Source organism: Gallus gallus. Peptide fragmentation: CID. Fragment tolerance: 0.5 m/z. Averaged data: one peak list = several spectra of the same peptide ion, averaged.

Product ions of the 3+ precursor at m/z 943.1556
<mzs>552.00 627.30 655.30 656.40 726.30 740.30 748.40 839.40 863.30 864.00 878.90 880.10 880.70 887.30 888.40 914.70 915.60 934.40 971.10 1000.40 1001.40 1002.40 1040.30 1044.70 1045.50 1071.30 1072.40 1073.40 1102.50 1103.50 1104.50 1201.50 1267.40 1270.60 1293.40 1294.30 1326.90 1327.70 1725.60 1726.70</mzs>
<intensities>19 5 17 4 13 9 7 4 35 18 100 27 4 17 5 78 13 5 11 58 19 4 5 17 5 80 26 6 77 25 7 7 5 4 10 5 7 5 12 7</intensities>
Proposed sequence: AALLEELFLAPVCQQVPAWMDDVLR
Confidence: 90%
Modified residues: none; Chemical formula: C129H203N31O36S2; Calculated monoisotopic mass: 2826.4448 Da; Protein match: Protein TENP (TENP, O42273); Residues whose order the peaks leave open: A1-E6, P11-V12, C13-Q15, P17-A18, M20-V23
Ion assignments:
| m/z | ion |
|---|---|
| 748.40 | y6 |
| 934.40 | y7 |
| 1102.50 | y9 |
| 552.00 | y9 2+ |
| 1201.50 | y10 |
| 878.90 | y15 2+ |
| 914.70 | y16 2+ |
| 971.10 | y17 2+ |
| 1044.70 | y18 2+ |
| 627.30 | b6 |
| 740.30 | b7 |
| 887.30 | b8 |
| 1000.40 | b9 |
| 1071.30 | b10 |
| 1267.40 | b12 |
| 1725.60 | b16 |
| 863.30 | b16 2+ |
| 1040.30 | b19 2+ |
| 1270.60 | b23 2+ |
| 1326.90 | b24 2+ |
| 888.40 | b8 isotope |
| 1001.40 | b9 isotope |
| 1072.40 | b10 isotope |
| 1103.50 | y9 isotope |
| 1726.70 | b16 isotope |